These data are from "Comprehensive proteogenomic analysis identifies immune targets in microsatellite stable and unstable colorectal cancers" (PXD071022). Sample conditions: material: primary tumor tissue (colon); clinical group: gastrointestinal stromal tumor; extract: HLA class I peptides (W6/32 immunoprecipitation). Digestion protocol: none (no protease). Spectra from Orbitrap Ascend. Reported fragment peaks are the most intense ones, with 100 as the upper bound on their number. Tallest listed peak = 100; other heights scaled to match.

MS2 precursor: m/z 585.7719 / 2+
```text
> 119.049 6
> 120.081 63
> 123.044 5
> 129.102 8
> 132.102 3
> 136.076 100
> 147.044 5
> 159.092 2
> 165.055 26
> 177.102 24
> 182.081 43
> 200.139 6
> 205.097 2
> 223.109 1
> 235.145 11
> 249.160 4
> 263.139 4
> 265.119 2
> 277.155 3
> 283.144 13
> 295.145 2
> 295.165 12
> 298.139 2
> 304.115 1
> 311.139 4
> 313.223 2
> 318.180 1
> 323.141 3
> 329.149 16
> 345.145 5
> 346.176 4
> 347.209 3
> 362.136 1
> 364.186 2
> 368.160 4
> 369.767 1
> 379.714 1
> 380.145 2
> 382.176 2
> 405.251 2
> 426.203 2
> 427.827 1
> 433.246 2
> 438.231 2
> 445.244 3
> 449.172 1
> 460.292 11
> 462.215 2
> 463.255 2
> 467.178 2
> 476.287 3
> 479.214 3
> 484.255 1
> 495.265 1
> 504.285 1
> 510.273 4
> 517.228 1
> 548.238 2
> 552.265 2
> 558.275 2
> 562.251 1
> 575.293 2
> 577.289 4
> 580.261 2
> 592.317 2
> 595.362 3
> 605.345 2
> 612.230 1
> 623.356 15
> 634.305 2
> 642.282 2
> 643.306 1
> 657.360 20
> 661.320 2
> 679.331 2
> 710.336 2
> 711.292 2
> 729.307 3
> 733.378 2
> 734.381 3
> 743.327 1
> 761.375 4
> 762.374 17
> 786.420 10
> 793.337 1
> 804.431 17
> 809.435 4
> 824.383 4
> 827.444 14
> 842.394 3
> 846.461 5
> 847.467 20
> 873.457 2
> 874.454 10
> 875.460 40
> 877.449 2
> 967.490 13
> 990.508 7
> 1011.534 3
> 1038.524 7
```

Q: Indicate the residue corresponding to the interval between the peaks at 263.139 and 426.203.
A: The peaks are 163.064 apart, matching tyrosine (Y) with residue mass 163.063.

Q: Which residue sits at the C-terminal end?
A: Tyrosine, Y.

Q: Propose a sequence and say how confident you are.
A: YVYTDSLFY
Match confidence: secure

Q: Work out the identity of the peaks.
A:
182.081	y1
329.149	y2
263.139	b2
426.203	b3
642.282	b5
729.307	b6
842.394	b7
311.139	y2-H2O
711.292	b6-H2O
824.383	b7-H2O
235.145	a2
304.115	TDS internal
346.176	VYT-H2O internal
362.136	YTD-H2O internal
364.186	VYT internal
380.145	YTD internal
467.178	YTDS internal
479.214	VYTD internal
120.081	imm F
136.076	imm Y
Another precursor seems to contribute: GFYFAKLYY (2+), giving b2 205.097, y2 345.145, b3 368.160, y5 657.360, y6 804.431, b7 827.444, y7 967.490, b8 990.508